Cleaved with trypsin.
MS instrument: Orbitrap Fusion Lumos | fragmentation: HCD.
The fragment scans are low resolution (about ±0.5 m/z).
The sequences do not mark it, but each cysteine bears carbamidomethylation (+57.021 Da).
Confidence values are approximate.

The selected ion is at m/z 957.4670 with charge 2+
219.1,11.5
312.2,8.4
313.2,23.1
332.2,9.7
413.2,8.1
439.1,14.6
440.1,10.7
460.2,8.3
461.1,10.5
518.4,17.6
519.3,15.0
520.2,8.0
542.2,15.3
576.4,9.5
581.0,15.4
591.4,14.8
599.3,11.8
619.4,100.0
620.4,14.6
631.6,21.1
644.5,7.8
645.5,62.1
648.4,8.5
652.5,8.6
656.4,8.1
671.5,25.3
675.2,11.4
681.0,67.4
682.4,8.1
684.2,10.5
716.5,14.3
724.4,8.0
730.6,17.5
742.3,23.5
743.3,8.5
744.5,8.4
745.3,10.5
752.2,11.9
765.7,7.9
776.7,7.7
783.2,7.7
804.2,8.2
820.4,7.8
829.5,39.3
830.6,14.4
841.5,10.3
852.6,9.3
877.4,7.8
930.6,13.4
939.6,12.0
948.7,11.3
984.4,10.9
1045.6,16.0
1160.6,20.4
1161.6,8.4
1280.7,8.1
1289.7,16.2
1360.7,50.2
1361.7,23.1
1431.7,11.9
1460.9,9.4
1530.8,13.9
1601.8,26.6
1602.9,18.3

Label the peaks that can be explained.
313.2 = y2; 984.4 = y9; 619.4 = b5; 716.5 = b6; 829.5 = b7; 930.6 = b8; 1045.6 = b9; 1160.6 = b10; 581.0 = b10^2+; 1289.7 = b11; 645.5 = b11^2+; 1360.7 = b12; 681.0 = b12^2+; 730.6 = b13^2+; 1530.8 = b14; 765.7 = b14^2+; 1601.8 = b15; 591.4 = a5; 948.7 = precursor-18^2+; 620.4 = b5 isotope; 830.6 = b7 isotope; 1161.6 = b10 isotope; 1361.7 = b12 isotope; 1602.9 = b15 isotope

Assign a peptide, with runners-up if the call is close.
RAEYVPITDDEAVAAFF [0.99]